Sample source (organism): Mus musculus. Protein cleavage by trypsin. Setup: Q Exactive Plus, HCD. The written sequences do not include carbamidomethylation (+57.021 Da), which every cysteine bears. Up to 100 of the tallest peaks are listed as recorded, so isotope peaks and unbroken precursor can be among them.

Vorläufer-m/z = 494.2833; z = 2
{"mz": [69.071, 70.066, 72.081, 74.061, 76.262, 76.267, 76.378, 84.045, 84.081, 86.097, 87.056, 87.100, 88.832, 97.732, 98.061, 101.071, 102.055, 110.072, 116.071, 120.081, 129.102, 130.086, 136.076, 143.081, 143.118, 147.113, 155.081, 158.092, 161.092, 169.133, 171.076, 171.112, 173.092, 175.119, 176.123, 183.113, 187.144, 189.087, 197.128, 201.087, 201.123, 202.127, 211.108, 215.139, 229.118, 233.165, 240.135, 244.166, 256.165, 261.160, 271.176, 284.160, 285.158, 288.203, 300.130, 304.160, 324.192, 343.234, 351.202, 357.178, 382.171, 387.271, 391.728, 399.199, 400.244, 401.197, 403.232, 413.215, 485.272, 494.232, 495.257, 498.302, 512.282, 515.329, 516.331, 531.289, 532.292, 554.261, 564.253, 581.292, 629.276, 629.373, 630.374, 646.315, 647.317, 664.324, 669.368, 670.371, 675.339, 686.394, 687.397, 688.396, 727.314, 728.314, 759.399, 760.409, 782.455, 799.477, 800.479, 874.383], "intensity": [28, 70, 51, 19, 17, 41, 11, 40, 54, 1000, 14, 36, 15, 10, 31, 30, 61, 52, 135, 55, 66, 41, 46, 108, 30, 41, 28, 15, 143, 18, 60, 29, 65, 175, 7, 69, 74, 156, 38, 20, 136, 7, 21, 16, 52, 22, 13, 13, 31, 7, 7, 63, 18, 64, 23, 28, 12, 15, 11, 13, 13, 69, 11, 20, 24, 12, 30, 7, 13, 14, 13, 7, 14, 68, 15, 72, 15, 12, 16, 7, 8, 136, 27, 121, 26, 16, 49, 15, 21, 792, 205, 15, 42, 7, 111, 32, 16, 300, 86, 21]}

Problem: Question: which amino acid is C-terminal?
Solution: R, arginine.

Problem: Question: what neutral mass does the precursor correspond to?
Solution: The neutral mass is 986.552 Da, from (m/z − 1.00728) × 2.

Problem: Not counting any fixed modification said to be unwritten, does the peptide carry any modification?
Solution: No, there is none to report.

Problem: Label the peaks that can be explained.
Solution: 175.119 is y1 +R, 288.203 is y2 +I, 387.271 is y3 +V, 515.329 is y4 +Q, 629.373 is y5 +N, 686.394 is y6 +G, 799.477 is y7 +I, 400.244 is y7(2+), 189.087 is b2 +ST, 158.092 is y1-NH3, 271.176 is y2-NH3, 498.302 is y4-NH3, 669.368 is y6-NH3, 782.455 is y7-NH3, 391.728 is y7-NH3(2+), 171.076 is b2-H2O, 284.160 is b3-H2O, 161.092 is a2, 485.272 is parent-H2O(2+), 143.118 is internal-IG-CO, 171.112 is internal-IG, 187.144 is internal-TI-CO, 197.128 is internal-TI-H2O, 215.139 is internal-TI, 285.158 is internal-IGN, 300.130 is internal-GNQ, 399.199 is internal-GNQV, 413.215 is internal-IGNQ, 72.081 is imm. V, 74.061 is imm. T, 84.045 is imm. Q-NH3, 86.097 is imm. L/I, 87.056 is imm. N, 101.071 is imm. Q, 87.100 is imm. L/I 13C, 176.123 is y1 13C, 516.331 is y4 13C, 630.374 is y5 13C, 670.371 is y6-NH3 13C, 687.397 is y6 13C, 688.396 is y6 13C2, 800.479 is y7 13C

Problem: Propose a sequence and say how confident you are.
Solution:
- STIGNQVIR - 0.99

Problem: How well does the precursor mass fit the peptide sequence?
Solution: Since the calculated m/z is 494.2827, the error works out to +1.2 ppm.

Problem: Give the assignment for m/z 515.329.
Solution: m/z 515.329 is assigned as y4, that is, the last 4 residues (QVIR), charge 1+.